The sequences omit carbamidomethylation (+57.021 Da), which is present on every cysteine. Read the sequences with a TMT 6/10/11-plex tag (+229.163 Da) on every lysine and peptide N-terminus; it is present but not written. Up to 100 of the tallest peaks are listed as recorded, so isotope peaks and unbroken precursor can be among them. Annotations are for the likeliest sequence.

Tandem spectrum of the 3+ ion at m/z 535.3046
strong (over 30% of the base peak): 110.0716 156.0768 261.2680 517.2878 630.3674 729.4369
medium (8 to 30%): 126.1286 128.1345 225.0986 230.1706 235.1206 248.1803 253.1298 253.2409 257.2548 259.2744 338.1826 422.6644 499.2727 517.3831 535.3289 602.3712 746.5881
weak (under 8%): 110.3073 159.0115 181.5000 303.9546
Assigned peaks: 156.0768 [y1+ +H], 253.1298 [y2+ +P], 517.2878 [b3+ +EAS], 630.3674 [b4+ +I], 729.4369 [b5+ +V], 235.1206 [y2-H2O+], 499.2727 [b3-H2O+], 602.3712 [a4+], 225.0986 [internal HS], 338.1826 [internal LHS], 110.0716 [imm. H], 230.1706 [cleaved tag], 126.1286 [reporter ion], 128.1345 [reporter ion]
Peptide call: EASIVVSVLHSPH, probability 0.85
Modified residues: only the fixed ones
Precursor mass error: -0.8 ppm
Share of listed intensity explained: 67%
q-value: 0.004
Source protein: Basement membrane-specific heparan sulfate proteoglycan core protein (Hspg2, E9PZ16)
Order not fixed by the main ion series: E1-S3, V6-S11

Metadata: The sample material stems from Mus musculus. Organoids lysed in NTEN buffer with protease/phosphatase inhibitors; immunoprecipitation with MED1, MED12, ARID1A or IgG on Protein A/G Dynabeads; TMT isobaric labelling; MS2 acquisition on Orbitrap Exploris 480. Sample conditions: material: small intestinal organoids. Proteolysis: trypsin. These spectra were measured on Orbitrap Exploris 480.